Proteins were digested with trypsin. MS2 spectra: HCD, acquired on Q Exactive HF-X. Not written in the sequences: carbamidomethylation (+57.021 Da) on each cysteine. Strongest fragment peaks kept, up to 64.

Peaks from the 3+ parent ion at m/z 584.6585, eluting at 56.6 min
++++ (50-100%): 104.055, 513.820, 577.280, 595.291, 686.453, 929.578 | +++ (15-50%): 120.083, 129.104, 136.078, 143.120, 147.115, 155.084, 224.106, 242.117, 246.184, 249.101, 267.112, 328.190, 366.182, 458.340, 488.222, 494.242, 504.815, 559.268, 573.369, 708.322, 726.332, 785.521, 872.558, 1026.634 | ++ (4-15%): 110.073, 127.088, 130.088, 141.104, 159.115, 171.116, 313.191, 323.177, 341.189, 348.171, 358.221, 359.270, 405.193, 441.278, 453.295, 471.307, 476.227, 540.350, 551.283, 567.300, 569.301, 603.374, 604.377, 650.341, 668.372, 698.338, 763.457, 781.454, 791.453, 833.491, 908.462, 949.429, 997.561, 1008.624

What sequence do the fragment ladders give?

With m/z 584.6585 and charge 3+, the precursor has a neutral mass of 1750.954 Da.

In the y series, reading runs from the C-terminus and begins at water plus a proton (19.018):
y1 147.115: +128.097 = K
y2 246.184: +99.069 = V
y3 359.270: +113.086 = L/I
y4 458.340: +99.070 = V
y5 573.369: +115.029 = D
y6 686.453: +113.084 = L/I
y7 785.521: +99.068 = V
y8 872.558: +87.037 = S
y9 929.578: +57.020 = G
y10 1026.634: +97.056 = P
Final y -> MH+: 725.33 = a gap, left open

b series read N-terminus first; origin at a proton (1.007):
b2 267.112: +266.105 = a gap (could be E + H, in either order)
b3 366.182: +99.070 = V
b? 494.242: +128.060 = a gap (could be Q, or A + G, in either order)
b? 595.291: +101.049 = T
b? 726.332: +131.041 = M

Putting the steps together: <266.105>V<128.060>TMPGSVLDVLVK. This is not a full sequence. L = Leu or Ile.

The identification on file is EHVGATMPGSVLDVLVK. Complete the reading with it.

266.105 Da is EH, whose residues add up to 266.102.
128.060 Da is GA, whose residues add up to 128.059.
Total: 1750.929 Da calculated, 1750.954 Da from the precursor.

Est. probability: 0.99
Peak identities: 147.115 y1, 246.184 y2, 359.270 y3, 458.340 y4, 573.369 y5, 686.453 y6, 785.521 y7, 872.558 y8, 929.578 y9, 1026.634 y10, 513.820 y10^2, 267.112 b2, 366.182 b3, 494.242 b5, 595.291 b6, 726.332 b7, 129.104 y1-H2O, 130.088 y1-NH3, 1008.624 y10-H2O, 504.815 y10-H2O^2, 249.101 b2-H2O, 348.171 b3-H2O, 405.193 b4-H2O, 476.227 b5-H2O, 577.280 b6-H2O, 708.322 b7-H2O, 949.429 b10-H2O, 567.300 a6, 698.338 a7, 127.088 int(PG-CO), 155.084 int(PG), 224.106 int(PGS-H2O), 242.117 int(PGS), 328.190 int(VLD), 341.189 int(PGSV), 441.278 int(LDVL), 569.301 int(PGSVLD), 104.055 imm. M, 110.073 imm. H